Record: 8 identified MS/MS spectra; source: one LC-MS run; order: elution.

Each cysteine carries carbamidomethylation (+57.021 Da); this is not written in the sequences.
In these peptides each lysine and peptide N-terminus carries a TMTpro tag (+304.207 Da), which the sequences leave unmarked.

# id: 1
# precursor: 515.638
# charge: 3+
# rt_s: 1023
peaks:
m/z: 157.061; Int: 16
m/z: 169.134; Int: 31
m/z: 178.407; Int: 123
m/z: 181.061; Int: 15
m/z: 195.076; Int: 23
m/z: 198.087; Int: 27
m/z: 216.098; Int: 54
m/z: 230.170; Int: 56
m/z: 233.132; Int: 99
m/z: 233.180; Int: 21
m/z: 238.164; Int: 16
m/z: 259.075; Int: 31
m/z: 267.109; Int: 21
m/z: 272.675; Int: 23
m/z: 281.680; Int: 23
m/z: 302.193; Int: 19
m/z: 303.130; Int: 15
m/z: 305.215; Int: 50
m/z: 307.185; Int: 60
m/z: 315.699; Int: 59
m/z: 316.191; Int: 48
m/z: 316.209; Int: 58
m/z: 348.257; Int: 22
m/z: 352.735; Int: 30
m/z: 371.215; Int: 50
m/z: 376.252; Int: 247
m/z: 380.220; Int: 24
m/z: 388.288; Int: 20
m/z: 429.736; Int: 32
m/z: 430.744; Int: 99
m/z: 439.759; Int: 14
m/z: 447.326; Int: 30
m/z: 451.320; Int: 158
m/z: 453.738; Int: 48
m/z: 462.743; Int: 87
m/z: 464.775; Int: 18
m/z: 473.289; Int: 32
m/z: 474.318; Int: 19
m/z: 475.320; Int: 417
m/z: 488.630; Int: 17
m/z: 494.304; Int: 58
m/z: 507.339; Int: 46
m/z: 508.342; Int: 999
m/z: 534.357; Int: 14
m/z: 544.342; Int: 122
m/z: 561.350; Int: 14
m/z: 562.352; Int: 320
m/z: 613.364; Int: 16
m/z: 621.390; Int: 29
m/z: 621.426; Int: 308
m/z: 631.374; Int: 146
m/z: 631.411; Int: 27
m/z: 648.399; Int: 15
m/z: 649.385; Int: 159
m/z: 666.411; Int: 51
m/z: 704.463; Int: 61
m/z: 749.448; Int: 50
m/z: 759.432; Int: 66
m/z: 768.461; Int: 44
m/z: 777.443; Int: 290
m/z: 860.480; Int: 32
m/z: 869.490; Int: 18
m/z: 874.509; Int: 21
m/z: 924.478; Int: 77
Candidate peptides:
#1 AVSSQM[+15.9949]IGK (0.99)
Elemental formula: C54[13C]14H119N13[15N]4O20S; Calculated mass: 1543.8889 Da; Backbone bonds with an ion: 8 of 8; Species: Homo sapiens
Marked peaks: 451.320 -> y1, 508.342 -> y2, 621.426 -> y3, 768.461 -> y4, 376.252 -> b1, 475.320 -> b2, 562.352 -> b3, 649.385 -> b4, 777.443 -> b5, 924.478 -> b6, 704.463 -> y4-CH4SO, 544.342 -> b3-H2O, 631.374 -> b4-H2O, 759.432 -> b5-H2O, 860.480 -> b6-CH4SO, 348.257 -> a1, 447.326 -> a2, 534.357 -> a3, 621.390 -> a4, 749.448 -> a5, 494.304 -> parent-CH4SO^3, 198.087 -> int. SQ-H2O, 216.098 -> int. SQ, 303.130 -> int. SSQ, 305.215 -> intact tag

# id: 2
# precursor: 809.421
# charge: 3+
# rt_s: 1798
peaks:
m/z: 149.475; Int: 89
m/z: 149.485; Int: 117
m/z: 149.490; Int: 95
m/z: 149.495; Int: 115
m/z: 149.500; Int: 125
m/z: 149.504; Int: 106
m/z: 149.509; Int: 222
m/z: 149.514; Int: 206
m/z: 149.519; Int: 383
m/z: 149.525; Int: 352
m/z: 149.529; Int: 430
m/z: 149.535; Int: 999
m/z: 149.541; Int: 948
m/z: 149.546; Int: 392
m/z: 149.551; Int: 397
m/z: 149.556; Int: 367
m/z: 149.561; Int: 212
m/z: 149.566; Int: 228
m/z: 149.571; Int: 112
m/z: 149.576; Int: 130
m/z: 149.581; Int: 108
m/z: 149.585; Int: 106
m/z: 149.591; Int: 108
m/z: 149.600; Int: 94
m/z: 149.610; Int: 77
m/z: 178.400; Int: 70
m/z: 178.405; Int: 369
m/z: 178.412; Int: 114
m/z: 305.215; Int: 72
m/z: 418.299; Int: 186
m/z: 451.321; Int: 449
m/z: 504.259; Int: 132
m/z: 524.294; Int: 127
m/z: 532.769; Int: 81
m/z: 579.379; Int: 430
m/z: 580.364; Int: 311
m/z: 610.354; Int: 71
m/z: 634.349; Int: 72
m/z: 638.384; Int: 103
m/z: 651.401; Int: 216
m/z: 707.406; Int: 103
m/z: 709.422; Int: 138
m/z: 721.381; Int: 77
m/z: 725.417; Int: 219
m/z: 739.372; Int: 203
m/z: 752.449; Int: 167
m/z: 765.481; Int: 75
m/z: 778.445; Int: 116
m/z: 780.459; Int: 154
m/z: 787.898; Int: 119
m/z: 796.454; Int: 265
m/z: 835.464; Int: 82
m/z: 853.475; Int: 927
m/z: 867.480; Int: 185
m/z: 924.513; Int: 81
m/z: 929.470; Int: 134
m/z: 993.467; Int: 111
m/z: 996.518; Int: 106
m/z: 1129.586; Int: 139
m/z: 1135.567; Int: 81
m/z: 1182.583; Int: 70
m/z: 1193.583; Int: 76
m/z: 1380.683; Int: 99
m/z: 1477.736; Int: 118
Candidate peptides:
#1 FTGVASGSTGSTGSCSVGAK (0.90)
Elemental formula: C89[13C]14H170N24[15N]4O36S; Calculated mass: 2425.2404 Da; Backbone bonds with an ion: 7 of 19; Species: Homo sapiens
Marked peaks: 451.321 -> y1, 579.379 -> y3, 765.481 -> y5, 610.354 -> b3, 709.422 -> b4, 780.459 -> b5, 924.513 -> b7, 305.215 -> intact tag

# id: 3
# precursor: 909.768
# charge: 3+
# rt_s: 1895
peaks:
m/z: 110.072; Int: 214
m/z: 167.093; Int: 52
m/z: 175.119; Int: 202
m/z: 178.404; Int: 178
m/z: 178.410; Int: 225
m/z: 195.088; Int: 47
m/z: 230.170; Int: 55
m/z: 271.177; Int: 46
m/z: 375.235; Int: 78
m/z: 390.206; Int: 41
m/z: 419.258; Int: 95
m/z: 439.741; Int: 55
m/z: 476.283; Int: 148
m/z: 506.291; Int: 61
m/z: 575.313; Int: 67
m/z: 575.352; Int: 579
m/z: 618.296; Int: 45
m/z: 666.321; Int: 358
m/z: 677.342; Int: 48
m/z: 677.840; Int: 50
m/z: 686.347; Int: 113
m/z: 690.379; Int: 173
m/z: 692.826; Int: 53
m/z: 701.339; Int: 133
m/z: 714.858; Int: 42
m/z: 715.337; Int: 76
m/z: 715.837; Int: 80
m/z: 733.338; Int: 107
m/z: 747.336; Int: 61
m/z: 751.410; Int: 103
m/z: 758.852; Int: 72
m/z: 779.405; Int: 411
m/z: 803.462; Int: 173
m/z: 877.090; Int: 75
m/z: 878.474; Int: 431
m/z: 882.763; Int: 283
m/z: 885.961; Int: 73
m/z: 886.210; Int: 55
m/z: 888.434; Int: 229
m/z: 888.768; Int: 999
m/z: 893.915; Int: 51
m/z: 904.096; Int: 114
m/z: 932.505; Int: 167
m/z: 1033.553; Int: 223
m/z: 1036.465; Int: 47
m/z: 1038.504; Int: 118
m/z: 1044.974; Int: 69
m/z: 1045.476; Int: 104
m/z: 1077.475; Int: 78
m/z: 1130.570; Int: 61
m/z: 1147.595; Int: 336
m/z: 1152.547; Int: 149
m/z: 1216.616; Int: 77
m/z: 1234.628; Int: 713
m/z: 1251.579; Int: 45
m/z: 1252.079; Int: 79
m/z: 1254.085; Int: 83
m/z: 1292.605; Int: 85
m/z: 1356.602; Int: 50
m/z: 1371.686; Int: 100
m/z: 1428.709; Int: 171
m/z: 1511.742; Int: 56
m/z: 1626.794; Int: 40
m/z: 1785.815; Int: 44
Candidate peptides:
#1 NSCIVCNM[+15.9949]GHSNTEIDVTSLR (0.99)
Elemental formula: C103[13C]7H184N32[15N]2O40S3; Calculated mass: 2726.2747 Da; Backbone bonds with an ion: 19 of 20; Species: Homo sapiens
Marked peaks: 175.119 -> y1, 375.235 -> y3, 476.283 -> y4, 575.352 -> y5, 690.379 -> y6, 803.462 -> y7, 932.505 -> y8, 1033.553 -> y9, 1147.595 -> y10, 1234.628 -> y11, 1371.686 -> y12, 686.347 -> y12^2, 1428.709 -> y13, 714.858 -> y13^2, 419.258 -> b1, 506.291 -> b2, 666.321 -> b3, 779.405 -> b4, 878.474 -> b5, 1038.504 -> b6, 1152.547 -> b7, 1356.602 -> b9, 747.336 -> b10^2, 271.177 -> y2-NH3, 1130.570 -> y10-NH3, 1216.616 -> y11-H2O, 677.342 -> y12-H2O^2, 677.840 -> y12-NH3^2, 1511.742 -> y14-CH4SO, 1785.815 -> y16-CH4SO, 1292.605 -> b9-CH4SO, 751.410 -> a4, 888.434 -> parent-CH4SO^3, 904.096 -> parent-NH3^3, 167.093 -> int. GH-CO, 195.088 -> int. GH, 110.072 -> immonium H

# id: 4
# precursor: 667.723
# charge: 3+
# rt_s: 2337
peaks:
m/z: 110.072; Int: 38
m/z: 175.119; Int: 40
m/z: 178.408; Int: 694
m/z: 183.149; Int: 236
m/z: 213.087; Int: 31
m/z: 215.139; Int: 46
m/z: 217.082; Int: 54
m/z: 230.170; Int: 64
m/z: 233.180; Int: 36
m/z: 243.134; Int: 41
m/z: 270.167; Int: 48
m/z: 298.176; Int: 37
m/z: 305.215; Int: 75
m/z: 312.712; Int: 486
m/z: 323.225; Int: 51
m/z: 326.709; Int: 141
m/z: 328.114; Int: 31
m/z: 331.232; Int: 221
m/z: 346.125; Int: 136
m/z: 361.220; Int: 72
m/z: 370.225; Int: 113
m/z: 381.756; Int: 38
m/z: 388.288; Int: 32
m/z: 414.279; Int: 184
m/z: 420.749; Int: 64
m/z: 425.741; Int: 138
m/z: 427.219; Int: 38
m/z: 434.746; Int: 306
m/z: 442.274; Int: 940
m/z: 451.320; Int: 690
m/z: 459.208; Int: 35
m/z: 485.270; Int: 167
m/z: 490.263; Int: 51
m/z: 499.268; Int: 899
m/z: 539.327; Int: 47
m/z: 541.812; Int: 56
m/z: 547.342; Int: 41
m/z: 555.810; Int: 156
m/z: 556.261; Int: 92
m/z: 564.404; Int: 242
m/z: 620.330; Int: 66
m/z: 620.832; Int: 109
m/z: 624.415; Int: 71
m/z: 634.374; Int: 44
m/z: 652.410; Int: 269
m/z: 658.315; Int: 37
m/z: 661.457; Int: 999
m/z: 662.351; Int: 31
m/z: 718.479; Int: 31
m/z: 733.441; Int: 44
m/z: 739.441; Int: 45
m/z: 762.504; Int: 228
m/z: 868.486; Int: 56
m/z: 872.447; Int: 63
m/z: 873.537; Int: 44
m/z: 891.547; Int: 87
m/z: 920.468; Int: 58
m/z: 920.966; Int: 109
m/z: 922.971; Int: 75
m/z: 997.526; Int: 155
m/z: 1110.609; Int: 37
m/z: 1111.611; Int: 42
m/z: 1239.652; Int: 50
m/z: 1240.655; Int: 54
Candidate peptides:
#1 HPISEELETPIK (0.99)
Elemental formula: C78[13C]14H151N17[15N]4O27; Calculated mass: 2000.1439 Da; Backbone bonds with an ion: 11 of 11; Species: Homo sapiens
Marked peaks: 451.320 -> y1, 564.404 -> y2, 661.457 -> y3, 331.232 -> y3^2, 762.504 -> y4, 381.756 -> y4^2, 891.547 -> y5, 442.274 -> b1, 539.327 -> b2, 270.167 -> b2^2, 652.410 -> b3, 326.709 -> b3^2, 739.441 -> b4, 370.225 -> b4^2, 868.486 -> b5, 434.746 -> b5^2, 997.526 -> b6, 499.268 -> b6^2, 1110.609 -> b7, 555.810 -> b7^2, 1239.652 -> b8, 620.330 -> b8^2, 873.537 -> y5-H2O, 361.220 -> b4-H2O^2, 425.741 -> b5-H2O^2, 490.263 -> b6-H2O^2, 414.279 -> a1, 624.415 -> a3, 215.139 -> int. EL-CO, 217.082 -> int. SE, 243.134 -> int. EL, 298.176 -> int. PIS, 328.114 -> int. SEE-H2O, 346.125 -> int. SEE, 427.219 -> int. PISE, 459.208 -> int. ISEE, 556.261 -> int. PISEE, 110.072 -> immonium H, 305.215 -> intact tag, 1111.611 -> b7 M+1, 1240.655 -> b8 M+1

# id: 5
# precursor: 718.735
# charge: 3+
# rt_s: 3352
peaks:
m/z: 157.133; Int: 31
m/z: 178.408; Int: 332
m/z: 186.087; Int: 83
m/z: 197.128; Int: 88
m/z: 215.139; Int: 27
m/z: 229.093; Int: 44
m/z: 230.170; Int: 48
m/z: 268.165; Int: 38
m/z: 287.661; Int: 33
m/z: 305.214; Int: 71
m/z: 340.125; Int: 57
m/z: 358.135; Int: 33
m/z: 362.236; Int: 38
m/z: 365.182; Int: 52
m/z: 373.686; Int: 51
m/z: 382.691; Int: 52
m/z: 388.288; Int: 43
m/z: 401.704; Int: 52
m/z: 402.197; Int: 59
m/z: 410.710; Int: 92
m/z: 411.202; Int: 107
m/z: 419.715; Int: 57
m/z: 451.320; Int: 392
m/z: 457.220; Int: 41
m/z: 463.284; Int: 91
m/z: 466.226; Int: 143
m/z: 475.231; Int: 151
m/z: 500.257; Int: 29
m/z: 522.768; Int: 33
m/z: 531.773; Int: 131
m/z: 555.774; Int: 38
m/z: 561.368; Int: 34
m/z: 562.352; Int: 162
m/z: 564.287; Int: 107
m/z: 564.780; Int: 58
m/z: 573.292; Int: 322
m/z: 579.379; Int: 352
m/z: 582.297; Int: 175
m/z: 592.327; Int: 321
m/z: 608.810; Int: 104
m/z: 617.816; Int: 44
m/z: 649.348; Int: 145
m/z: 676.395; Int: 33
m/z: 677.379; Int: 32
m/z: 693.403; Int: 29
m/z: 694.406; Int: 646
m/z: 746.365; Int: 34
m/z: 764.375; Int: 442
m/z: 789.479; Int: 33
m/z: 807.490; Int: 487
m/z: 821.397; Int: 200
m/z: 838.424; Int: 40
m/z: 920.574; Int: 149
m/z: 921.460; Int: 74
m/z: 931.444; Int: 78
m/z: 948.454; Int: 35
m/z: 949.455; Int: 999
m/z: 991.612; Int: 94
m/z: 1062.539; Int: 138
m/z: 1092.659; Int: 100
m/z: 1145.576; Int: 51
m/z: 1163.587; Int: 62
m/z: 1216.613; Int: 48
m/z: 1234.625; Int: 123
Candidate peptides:
#1 GTEGDGQITAILDQK (0.99)
Elemental formula: C80[13C]14H158N20[15N]4O32; Calculated mass: 2153.1825 Da; Backbone bonds with an ion: 14 of 14; Species: Homo sapiens
Marked peaks: 451.320 -> y1, 579.379 -> y2, 694.406 -> y3, 807.490 -> y4, 920.574 -> y5, 991.612 -> y6, 1092.659 -> y7, 362.236 -> b1, 463.284 -> b2, 592.327 -> b3, 649.348 -> b4, 764.375 -> b5, 821.397 -> b6, 949.455 -> b7, 1062.539 -> b8, 1163.587 -> b9, 1234.625 -> b10, 561.368 -> y2-H2O, 562.352 -> y2-NH3, 676.395 -> y3-H2O, 677.379 -> y3-NH3, 789.479 -> y4-H2O, 746.365 -> b5-H2O, 931.444 -> b7-H2O, 1145.576 -> b9-H2O, 1216.613 -> b10-H2O, 921.460 -> a7, 186.087 -> int. GQ, 197.128 -> int. IT-H2O, 215.139 -> int. IT, 358.135 -> int. GDGQ, 305.214 -> intact tag

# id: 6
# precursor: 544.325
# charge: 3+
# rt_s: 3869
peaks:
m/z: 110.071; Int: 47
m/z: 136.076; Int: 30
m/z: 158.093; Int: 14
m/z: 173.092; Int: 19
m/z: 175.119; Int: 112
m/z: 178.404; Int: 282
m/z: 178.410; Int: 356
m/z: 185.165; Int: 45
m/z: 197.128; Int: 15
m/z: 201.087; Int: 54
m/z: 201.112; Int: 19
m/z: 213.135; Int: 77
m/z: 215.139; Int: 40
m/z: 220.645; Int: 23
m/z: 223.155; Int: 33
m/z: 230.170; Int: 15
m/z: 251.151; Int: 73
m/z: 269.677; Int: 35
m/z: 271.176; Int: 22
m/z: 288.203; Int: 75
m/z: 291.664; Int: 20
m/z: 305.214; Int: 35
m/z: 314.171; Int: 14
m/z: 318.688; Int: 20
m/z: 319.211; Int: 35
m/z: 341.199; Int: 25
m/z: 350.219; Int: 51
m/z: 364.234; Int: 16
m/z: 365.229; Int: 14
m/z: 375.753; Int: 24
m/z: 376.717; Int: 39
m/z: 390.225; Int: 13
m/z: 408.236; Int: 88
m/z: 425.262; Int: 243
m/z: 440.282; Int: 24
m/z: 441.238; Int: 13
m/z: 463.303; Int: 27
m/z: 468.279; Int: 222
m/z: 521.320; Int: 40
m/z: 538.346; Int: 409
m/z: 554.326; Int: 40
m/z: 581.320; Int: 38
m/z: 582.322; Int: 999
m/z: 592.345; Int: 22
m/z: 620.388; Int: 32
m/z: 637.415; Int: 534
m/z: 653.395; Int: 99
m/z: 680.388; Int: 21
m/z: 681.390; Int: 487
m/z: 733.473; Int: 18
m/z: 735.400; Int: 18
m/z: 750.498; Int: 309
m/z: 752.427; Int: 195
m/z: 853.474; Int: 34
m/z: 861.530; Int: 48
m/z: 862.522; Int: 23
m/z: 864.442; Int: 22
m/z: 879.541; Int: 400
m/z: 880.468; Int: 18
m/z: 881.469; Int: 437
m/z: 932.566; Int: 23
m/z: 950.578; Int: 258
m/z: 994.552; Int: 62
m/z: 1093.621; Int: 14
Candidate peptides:
#1 YNVAEIVIHIR (0.99)
Elemental formula: C69[13C]7H124N18[15N]2O19; Calculated mass: 1629.9527 Da; Backbone bonds with an ion: 10 of 10; Species: Homo sapiens
Marked peaks: 175.119 -> y1, 288.203 -> y2, 425.262 -> y3, 213.135 -> y3^2, 538.346 -> y4, 269.677 -> y4^2, 637.415 -> y5, 319.211 -> y5^2, 750.498 -> y6, 375.753 -> y6^2, 879.541 -> y7, 950.578 -> y8, 468.279 -> b1, 582.322 -> b2, 681.390 -> b3, 752.427 -> b4, 881.469 -> b5, 994.552 -> b6, 1093.621 -> b7, 158.093 -> y1-NH3, 271.176 -> y2-NH3, 408.236 -> y3-NH3, 521.320 -> y4-NH3, 620.388 -> y5-NH3, 733.473 -> y6-NH3, 861.530 -> y7-H2O, 862.522 -> y7-NH3, 932.566 -> y8-H2O, 735.400 -> b4-NH3, 864.442 -> b5-NH3, 554.326 -> a2, 653.395 -> a3, 853.474 -> a5, 173.092 -> int. AE-CO, 201.087 -> int. AE, 223.155 -> int. IH-CO, 251.151 -> int. IH, 314.171 -> int. AEI, 350.219 -> int. VIH, 364.234 -> int. IHI, 463.303 -> int. IVIH, 110.071 -> immonium H, 136.076 -> immonium Y, 305.214 -> intact tag

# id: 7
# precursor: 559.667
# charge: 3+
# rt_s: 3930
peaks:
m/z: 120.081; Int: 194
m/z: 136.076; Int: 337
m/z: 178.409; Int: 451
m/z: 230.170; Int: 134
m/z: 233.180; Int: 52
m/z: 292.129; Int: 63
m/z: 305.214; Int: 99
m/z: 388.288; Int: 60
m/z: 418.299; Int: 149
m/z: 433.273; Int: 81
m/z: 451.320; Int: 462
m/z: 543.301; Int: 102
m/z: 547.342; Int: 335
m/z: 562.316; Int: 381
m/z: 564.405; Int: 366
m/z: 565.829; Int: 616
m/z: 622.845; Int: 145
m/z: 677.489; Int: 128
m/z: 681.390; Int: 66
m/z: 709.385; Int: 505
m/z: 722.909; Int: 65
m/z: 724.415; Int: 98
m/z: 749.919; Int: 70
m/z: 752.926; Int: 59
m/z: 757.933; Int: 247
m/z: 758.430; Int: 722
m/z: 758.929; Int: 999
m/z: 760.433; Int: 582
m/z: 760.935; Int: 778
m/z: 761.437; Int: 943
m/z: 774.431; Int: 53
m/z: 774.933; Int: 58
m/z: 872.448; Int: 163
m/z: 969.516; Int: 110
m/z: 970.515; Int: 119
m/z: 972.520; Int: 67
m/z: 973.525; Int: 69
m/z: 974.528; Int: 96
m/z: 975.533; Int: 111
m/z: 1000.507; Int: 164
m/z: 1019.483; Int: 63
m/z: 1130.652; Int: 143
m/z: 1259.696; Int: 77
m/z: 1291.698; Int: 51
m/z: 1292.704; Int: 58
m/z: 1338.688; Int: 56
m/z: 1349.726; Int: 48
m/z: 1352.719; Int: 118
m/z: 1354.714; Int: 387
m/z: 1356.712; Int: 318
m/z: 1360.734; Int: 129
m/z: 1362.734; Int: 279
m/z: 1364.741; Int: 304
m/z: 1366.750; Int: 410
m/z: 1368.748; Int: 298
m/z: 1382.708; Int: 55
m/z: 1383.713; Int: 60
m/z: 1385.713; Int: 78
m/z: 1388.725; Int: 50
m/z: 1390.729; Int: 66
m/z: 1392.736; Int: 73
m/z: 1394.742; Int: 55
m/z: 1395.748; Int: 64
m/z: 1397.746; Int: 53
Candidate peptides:
#1 QEFYQLLK (0.99)
Elemental formula: C67[13C]14H127N13[15N]4O20; Calculated mass: 1675.9794 Da; Backbone bonds with an ion: 7 of 7; Species: Homo sapiens
Marked peaks: 451.320 -> y1, 564.405 -> y2, 677.489 -> y3, 433.273 -> b1, 562.316 -> b2, 709.385 -> b3, 872.448 -> b4, 1000.507 -> b5, 681.390 -> a3, 120.081 -> immonium F, 136.076 -> immonium Y, 305.214 -> intact tag

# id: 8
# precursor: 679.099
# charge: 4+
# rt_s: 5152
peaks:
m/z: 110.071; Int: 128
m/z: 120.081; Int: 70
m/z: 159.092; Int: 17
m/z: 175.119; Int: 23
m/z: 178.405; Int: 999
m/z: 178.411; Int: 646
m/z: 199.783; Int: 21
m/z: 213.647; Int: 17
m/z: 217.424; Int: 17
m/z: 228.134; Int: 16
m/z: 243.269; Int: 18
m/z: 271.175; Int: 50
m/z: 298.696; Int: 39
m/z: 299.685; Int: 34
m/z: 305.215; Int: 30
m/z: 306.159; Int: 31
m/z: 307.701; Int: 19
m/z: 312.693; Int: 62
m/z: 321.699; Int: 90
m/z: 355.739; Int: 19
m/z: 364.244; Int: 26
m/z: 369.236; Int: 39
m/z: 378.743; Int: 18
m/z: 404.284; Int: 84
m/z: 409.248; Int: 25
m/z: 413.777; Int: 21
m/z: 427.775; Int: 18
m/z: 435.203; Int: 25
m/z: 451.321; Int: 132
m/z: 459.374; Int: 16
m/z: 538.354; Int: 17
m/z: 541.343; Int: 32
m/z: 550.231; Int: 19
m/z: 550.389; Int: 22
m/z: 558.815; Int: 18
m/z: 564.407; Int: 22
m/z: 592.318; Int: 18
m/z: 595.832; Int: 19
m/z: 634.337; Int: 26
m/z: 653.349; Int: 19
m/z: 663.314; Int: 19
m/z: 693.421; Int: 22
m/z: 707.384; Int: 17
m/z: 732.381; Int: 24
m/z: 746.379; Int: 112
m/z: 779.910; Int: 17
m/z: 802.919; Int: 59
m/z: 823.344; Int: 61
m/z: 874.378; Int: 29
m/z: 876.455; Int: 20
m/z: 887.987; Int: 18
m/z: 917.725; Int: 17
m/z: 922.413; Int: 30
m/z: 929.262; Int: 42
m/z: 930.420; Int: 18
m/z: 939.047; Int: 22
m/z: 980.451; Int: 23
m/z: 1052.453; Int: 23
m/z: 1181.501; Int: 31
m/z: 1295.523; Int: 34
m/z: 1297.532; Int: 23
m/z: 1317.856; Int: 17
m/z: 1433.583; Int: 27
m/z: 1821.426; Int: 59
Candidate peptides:
#1 VHTIVISVQHDEEVCLDEMR (0.99)
Elemental formula: C109[13C]7H190N30[15N]2O38S2; Calculated mass: 2712.3536 Da; Backbone bonds with an ion: 12 of 19; Species: Homo sapiens
Marked peaks: 175.119 -> y1, 306.159 -> y2, 435.203 -> y3, 550.231 -> y4, 663.314 -> y5, 823.344 -> y6, 922.413 -> y7, 1295.523 -> y10, 930.420 -> y15^2, 404.284 -> b1, 541.343 -> b2, 271.175 -> b2^2, 321.699 -> b3^2, 427.775 -> b5^2, 312.693 -> b3-H2O^2, 369.236 -> b4-H2O^2, 110.071 -> immonium H, 305.215 -> intact tag

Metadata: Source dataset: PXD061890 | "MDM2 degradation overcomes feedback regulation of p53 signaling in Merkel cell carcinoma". The analysed material came from Homo sapiens. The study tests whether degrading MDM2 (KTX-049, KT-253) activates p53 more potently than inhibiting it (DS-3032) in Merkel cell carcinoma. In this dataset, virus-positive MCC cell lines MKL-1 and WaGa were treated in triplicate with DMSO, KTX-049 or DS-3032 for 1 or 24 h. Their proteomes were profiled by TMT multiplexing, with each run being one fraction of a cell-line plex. The proteins were cleaved with trypsin. Measured on Orbitrap Fusion Lumos (HCD).